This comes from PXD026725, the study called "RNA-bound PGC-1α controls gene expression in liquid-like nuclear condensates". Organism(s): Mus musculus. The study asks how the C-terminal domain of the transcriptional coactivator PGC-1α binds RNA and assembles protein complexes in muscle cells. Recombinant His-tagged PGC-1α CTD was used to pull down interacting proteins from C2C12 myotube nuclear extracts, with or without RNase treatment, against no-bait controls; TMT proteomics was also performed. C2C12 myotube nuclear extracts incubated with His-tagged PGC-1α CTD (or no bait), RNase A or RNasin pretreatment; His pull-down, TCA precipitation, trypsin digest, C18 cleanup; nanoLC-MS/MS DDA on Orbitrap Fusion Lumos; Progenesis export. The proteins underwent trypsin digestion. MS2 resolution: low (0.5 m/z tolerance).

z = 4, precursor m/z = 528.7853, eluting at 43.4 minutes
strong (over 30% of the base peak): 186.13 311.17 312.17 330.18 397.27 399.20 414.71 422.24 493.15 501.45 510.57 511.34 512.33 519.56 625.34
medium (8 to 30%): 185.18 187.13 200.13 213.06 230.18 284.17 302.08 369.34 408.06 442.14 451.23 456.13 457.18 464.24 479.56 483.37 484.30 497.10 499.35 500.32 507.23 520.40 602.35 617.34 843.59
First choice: TKTEAQKELLDTELDLHK, probability 90%
Formula: C91H154N24O33
Precursor mass error: +0.5 ppm
Bond coverage: 6 of 17
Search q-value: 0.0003
Protein: RNA-binding protein 27 (Rbm27, Q5SFM8)
Location: 895-912
Protein's organism: Mus musculus
Residues whose order the peaks leave open: T1-K2, T3-Q6, K7-E13, H17-K18
Fragment matches: y4 512.33 | y5 625.34 | b6^2 330.18 | y3 397.27 | b4-H2O 442.14 | y2 284.17 | b2-NH3 213.06 | b2 230.18